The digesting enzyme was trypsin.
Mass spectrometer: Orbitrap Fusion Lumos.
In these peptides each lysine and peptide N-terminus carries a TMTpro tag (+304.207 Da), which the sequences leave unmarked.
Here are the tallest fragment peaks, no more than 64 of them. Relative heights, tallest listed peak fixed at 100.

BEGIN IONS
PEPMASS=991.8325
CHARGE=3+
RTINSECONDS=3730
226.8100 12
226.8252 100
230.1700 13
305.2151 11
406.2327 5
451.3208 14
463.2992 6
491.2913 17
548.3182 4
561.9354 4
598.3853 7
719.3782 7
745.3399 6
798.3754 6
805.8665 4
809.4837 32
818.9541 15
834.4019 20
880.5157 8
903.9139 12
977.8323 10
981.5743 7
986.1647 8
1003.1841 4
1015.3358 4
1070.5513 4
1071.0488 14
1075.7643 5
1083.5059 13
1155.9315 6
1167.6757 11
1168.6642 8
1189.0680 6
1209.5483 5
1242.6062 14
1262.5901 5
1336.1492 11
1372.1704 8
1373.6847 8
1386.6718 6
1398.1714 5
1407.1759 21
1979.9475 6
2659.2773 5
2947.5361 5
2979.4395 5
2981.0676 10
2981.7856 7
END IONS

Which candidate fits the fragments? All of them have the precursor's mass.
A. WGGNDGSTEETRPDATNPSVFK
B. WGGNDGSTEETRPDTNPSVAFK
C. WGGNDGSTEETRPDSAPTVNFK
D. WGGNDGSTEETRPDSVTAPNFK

D: WGGNDGSTEETRPDSVTAPNFK. The counts of b and y ions that match are 10 for A, 10 for B, 10 for C and 13 for D.

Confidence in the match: 0.99
Ion assignments:
y1	451.3208
y2	598.3853
y4	809.4837
y5	880.5157
y6	981.5743
y8	1167.6757
y12^2	818.9541
y17^2	1070.5513
b1	491.2913
b2	548.3182
b4	719.3782
b5	834.4019
b14^2	903.9139
a1	463.2992
prec-NH3^3	986.1647
cleaved tag	305.2151